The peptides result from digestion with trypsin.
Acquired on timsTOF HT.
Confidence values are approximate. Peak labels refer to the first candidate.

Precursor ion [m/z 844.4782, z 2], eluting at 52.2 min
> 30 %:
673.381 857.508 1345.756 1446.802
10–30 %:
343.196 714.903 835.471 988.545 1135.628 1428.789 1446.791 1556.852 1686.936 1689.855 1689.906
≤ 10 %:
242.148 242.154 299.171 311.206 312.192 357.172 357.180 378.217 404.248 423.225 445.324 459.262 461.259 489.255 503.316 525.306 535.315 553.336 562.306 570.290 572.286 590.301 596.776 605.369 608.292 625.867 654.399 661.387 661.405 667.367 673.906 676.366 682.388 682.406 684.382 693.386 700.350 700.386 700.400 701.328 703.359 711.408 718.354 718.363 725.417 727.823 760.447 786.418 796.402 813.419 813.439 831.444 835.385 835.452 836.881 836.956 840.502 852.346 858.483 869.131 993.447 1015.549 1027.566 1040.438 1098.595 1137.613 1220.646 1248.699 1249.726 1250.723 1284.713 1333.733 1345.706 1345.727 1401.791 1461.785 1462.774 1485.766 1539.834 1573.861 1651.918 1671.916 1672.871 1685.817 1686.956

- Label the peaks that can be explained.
  y4 at 404.25; y5 +V at 503.32; y7 +GT at 661.39; y8 +V at 760.45; y9 +P at 857.51; y10 +M at 988.55; y11 +F at 1135.63; y12 +I at 1248.70; y13 +P at 1345.76; y13++ at 673.38; y14 +T at 1446.80; b2 +IQ at 242.15; b3 +T at 343.20; b5 +PI at 553.34; b6 +F at 700.40; b7 +M at 831.44; b9 +PV at 1027.57; b12 +GTV at 1284.71; y14-H2O at 1428.79; y14-H2O++ at 714.90; y15-H2O at 1556.85; b4-NH3 at 423.23; b5-H2O at 535.32; b6-H2O at 682.39; b7-H2O at 813.44; precursor-H2O++ at 835.47; TPI internal at 312.19; TPIF internal at 459.26; PIFM internal at 489.26; PVGTVA internal at 525.31

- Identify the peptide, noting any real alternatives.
    IQTPIFMPVGTVASVK (0.99)

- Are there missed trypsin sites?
  None present.